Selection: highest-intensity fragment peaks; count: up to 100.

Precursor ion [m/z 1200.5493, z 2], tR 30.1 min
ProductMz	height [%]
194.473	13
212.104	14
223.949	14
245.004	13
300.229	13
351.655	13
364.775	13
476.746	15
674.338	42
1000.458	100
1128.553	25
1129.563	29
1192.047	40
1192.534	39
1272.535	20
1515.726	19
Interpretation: NPAC[Carbamidomethyl]SGANIC[Carbamidomethyl]QVKPNDQHFSR
Match confidence: 90%
Molecular formula: C98H154N34O33S2
Calculated monoisotopic mass: 2399.0859 Da
Error: -0.8 ppm
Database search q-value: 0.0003
Source protein: Cation-independent mannose-6-phosphate receptor (IGF2R, P11717)
Protein's organism: Homo sapiens
Precursor neutral mass: 2399.084 Da
Residues the ladder does not order: N1-P2, A3-I9, C10-V12, P14-D16, Q17-R21
Labelled peaks: 212.104 b2, 674.338 y5, 1000.458 y8, 1128.553 y9, 1129.563 y9 isotope, 1192.047 p-17^2, 1272.535 b12, 1515.726 y12

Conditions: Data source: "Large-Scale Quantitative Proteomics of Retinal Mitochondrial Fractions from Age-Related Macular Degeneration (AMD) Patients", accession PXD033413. Biological source: Homo sapiens. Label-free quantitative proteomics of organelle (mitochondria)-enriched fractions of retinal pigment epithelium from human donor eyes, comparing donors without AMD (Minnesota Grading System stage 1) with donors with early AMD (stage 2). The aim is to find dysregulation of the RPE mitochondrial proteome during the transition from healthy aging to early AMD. The sample: material: retinal pigment epithelium, organelle-enriched fraction; clinical group: early AMD (Minnesota Grading System stage 2). Proteolytic enzyme: trypsin. The instrument used was Orbitrap Fusion Lumos.